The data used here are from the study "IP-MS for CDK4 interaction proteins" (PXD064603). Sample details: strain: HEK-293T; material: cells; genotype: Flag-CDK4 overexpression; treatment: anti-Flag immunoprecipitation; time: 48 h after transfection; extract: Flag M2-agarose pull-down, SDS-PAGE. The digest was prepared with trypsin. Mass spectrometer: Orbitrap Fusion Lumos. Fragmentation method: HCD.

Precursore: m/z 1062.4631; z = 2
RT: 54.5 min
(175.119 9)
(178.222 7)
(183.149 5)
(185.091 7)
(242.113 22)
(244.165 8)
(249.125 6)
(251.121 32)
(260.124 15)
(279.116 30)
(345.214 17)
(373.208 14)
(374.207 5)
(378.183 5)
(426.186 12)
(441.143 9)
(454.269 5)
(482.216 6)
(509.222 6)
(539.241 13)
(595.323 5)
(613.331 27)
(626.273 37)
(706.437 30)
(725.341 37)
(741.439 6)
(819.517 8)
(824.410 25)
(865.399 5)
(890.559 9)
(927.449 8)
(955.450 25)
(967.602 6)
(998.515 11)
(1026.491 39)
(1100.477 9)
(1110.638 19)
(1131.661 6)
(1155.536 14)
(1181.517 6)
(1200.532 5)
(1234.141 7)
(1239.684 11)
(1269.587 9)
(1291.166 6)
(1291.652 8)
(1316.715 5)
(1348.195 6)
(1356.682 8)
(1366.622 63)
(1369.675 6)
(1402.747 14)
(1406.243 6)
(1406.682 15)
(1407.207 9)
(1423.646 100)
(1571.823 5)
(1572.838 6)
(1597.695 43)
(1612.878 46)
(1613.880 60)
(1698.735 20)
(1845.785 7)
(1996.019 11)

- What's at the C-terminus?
  Arginine (R)

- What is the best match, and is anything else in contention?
  #1 MFFTC(pam)GPNEAMVVSGFC(cam)R - good, 90%

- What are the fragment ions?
  175.12 is y1, 482.22 is y3, 539.24 is y4, 626.27 is y5, 725.34 is y6, 824.41 is y7, 955.45 is y8, 1026.49 is y9, 1155.54 is y10, 1269.59 is y11, 1366.62 is y12, 1423.65 is y13, 1597.70 is y14, 1698.74 is y15, 279.12 is b2, 426.19 is b3, 509.22 is b4-H2O, 251.12 is a2, 249.13 is internal FT

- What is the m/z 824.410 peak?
  The peak at m/z 824.410 is assigned to y7, which represents the last 7 residues (VVSGFCR), charge 1+.

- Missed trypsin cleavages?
  No site was missed.

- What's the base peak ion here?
  The peak at m/z 1423.646 belongs to y13, i.e. the last 13 residues (GPNEAMVVSGFCR), charge 1+.